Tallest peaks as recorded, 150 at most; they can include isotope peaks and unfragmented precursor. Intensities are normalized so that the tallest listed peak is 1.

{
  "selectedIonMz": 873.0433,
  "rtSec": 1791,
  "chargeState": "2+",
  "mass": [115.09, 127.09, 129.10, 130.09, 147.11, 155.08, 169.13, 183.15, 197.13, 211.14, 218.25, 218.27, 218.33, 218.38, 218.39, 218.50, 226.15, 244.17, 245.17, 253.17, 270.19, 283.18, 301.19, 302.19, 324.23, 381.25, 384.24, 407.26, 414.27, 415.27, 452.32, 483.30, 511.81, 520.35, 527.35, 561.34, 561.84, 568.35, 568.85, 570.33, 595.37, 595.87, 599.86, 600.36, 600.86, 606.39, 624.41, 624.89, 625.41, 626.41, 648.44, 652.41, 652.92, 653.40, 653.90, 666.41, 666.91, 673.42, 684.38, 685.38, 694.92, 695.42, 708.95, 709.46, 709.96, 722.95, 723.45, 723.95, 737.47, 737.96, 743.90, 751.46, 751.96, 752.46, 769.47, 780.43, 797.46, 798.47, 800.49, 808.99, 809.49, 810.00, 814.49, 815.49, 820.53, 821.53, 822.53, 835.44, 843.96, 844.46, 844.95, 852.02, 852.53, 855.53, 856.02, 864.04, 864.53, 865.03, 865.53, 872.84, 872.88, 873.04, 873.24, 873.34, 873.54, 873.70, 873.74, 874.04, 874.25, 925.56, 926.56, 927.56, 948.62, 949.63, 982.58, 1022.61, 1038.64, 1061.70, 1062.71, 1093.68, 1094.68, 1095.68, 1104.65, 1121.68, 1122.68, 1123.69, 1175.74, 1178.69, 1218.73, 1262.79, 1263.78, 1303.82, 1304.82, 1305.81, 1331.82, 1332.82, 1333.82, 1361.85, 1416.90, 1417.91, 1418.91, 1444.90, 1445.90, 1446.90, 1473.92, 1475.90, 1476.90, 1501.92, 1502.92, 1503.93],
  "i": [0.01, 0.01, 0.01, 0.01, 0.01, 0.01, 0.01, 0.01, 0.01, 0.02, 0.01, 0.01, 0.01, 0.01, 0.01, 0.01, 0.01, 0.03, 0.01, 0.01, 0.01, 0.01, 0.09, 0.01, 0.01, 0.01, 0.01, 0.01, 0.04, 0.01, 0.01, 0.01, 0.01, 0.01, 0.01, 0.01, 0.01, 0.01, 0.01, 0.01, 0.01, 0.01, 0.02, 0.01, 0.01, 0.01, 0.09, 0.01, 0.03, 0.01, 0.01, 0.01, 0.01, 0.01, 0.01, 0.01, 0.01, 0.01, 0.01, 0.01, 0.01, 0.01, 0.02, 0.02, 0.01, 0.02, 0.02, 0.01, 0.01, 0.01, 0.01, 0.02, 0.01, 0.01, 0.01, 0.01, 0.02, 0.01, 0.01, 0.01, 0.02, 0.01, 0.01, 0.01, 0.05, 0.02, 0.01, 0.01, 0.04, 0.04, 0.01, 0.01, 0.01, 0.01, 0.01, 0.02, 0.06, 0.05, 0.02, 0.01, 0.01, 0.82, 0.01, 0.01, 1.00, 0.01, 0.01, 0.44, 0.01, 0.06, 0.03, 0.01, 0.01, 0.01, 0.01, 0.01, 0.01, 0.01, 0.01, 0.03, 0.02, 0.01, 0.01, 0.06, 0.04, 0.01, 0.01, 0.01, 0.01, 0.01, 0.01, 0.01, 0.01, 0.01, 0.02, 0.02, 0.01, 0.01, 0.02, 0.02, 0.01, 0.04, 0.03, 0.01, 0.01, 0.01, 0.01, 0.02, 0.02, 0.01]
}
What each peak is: [(127.09, "GP-CO internal"), (129.10, "y1-H2O"), (130.09, "y1-NH3"), (147.11, "y1"), (155.08, "GP internal"), (169.13, "PV-CO internal"), (183.15, "PL-CO internal"), (197.13, "PV internal"), (211.14, "PL internal"), (226.15, "y2-H2O"), (244.17, "y2"), (245.17, "y2 13C"), (253.17, "b2-NH3"), (270.19, "b2"), (283.18, "y3-H2O"), (301.19, "y3"), (302.19, "y3 13C"), (324.23, "PLI internal"), (381.25, "PLIG internal"), (384.24, "b3"), (407.26, "PVPL internal"), (414.27, "y4"), (415.27, "y4 13C"), (483.30, "b4"), (511.81, "b9++"), (520.35, "PVPLI internal"), (527.35, "y5"), (561.34, "b10++"), (561.84, "b10++ 13C"), (570.33, "b5"), (624.41, "y6"), (625.41, "y6 13C"), (626.41, "y6 13C2"), (666.41, "b12++"), (666.91, "b12++ 13C"), (684.38, "b6"), (685.38, "b6 13C"), (722.95, "b13++"), (723.45, "b13++ 13C"), (723.95, "b13++ 13C2"), (751.46, "b14++"), (751.96, "b14++ 13C"), (752.46, "b14++ 13C2"), (769.47, "a7"), (780.43, "b7-NH3"), (797.46, "b7"), (798.47, "b7 13C"), (820.53, "y8"), (821.53, "y8 13C"), (822.53, "y8 13C2"), (864.04, "p-H2O++"), (864.53, "p-NH3++"), (865.03, "p-NH3++ 13C"), (865.53, "p-NH3++ 13C2"), (873.04, "p++"), (873.54, "p++ 13C"), (874.04, "p++ 13C2"), (925.56, "b8"), (926.56, "b8 13C"), (927.56, "b8 13C2"), (948.62, "y9"), (949.63, "y9 13C"), (1022.61, "b9"), (1061.70, "y10"), (1062.71, "y10 13C"), (1093.68, "a10"), (1094.68, "a10 13C"), (1095.68, "a10 13C2"), (1104.65, "b10-NH3"), (1121.68, "b10"), (1122.68, "b10 13C"), (1123.69, "b10 13C2"), (1175.74, "y11"), (1218.73, "b11"), (1262.79, "y12"), (1263.78, "y12 13C"), (1303.82, "a12"), (1304.82, "a12 13C"), (1331.82, "b12"), (1332.82, "b12 13C"), (1333.82, "b12 13C2"), (1361.85, "y13"), (1416.90, "a13"), (1417.91, "a13 13C"), (1418.91, "a13 13C2"), (1444.90, "b13"), (1445.90, "b13 13C"), (1446.90, "b13 13C2"), (1473.92, "a14"), (1475.90, "y14"), (1476.90, "y14 13C"), (1501.92, "b14"), (1502.92, "b14 13C"), (1503.93, "b14 13C2")]
Best hit: LRNVSNLKPVPLIGPK
Assignment confidence: 0.99
Precursor error: -0.2 ppm
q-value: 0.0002
Source protein: Saccharopine dehydrogenase-like oxidoreductase (SCCPDH, Q8NBX0)
Protein positions: 213-228

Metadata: The biological material was derived from Homo sapiens. Sample conditions: material: right atrium biopsy; clinical group: mitral valve regurgitation; fraction: 7. Digestion of the proteins employed trypsin. Setup: Q Exactive, HCD.